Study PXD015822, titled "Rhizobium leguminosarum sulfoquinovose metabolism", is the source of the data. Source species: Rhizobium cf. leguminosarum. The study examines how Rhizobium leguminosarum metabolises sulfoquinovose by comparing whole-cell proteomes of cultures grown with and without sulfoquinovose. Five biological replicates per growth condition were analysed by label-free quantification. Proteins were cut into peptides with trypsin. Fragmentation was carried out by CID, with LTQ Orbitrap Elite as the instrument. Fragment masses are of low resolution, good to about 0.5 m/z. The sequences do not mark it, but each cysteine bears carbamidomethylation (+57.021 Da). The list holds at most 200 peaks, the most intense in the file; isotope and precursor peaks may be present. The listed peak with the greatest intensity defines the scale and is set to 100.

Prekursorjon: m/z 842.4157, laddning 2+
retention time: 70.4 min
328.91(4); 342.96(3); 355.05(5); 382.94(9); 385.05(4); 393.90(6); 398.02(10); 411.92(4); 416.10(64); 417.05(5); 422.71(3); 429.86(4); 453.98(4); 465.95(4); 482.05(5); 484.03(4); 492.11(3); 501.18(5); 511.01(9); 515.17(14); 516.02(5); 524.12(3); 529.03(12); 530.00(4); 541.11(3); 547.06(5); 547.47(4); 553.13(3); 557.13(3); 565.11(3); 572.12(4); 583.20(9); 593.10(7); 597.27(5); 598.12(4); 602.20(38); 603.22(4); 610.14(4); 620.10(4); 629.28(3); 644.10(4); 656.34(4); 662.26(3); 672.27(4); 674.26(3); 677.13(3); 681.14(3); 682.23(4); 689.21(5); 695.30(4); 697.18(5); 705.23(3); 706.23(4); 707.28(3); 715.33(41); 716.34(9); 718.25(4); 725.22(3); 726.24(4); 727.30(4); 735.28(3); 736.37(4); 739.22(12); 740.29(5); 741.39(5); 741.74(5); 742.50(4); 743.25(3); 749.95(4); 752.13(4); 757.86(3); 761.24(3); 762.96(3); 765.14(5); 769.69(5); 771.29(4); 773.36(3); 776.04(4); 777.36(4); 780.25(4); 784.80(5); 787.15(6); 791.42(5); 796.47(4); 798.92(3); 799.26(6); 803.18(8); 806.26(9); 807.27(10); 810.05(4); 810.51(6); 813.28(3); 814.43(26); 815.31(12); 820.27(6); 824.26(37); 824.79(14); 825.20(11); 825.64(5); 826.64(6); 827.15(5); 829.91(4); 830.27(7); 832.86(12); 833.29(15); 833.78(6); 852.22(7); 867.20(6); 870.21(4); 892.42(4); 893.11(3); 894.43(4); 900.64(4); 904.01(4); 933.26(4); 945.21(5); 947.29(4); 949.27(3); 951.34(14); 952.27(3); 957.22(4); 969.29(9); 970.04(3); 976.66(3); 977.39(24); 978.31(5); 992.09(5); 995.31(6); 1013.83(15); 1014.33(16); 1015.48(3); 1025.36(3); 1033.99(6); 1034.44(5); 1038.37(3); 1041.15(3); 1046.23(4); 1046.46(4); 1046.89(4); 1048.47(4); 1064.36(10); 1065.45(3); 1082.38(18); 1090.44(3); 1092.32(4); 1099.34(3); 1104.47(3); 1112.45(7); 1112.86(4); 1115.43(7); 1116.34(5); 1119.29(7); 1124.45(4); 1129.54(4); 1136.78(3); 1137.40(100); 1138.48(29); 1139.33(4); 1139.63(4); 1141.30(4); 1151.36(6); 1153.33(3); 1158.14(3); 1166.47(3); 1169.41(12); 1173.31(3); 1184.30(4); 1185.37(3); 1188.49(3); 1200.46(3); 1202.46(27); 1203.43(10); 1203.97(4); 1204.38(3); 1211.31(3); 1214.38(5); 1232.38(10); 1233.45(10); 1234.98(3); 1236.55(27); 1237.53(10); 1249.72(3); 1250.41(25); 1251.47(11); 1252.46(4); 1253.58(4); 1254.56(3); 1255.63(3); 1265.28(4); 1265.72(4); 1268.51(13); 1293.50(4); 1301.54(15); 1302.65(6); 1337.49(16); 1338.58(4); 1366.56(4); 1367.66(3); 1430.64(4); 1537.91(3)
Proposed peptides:
* SGN(deam)STVCYVLSVPTAK | good
Modifications: deamidation on N3
Bonds covered: 8 of 15
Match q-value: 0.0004
Precursor neutral mass: 1682.817 Da
Order not fixed by the main ion series: S1-T5, P13-K16
Matched peaks: y4 416.10, y4 M+1 417.05, y5 515.17, y5 M+1 516.02, b6-18 529.03, b6 547.06, y6 602.20, y6 M+1 603.22, b7-18 689.21, y7 715.33, y7 M+1 716.34, y8 814.43, y8 M+1 815.31, precursor-18^2+ 833.29, b8-18 852.22, b8 870.21, b9-18 951.34, b9 969.29, y9 977.39, y9 M+1 978.31, b10-18 1064.36, b10-18 M+1 1065.45, b10 1082.38, y10 1137.40, y10 M+1 1138.48, b11-18 1151.36, b11 1169.41, y11 1236.55, y11 M+1 1237.53, b12-18 1250.41, b12 1268.51, y12 or a13 1337.49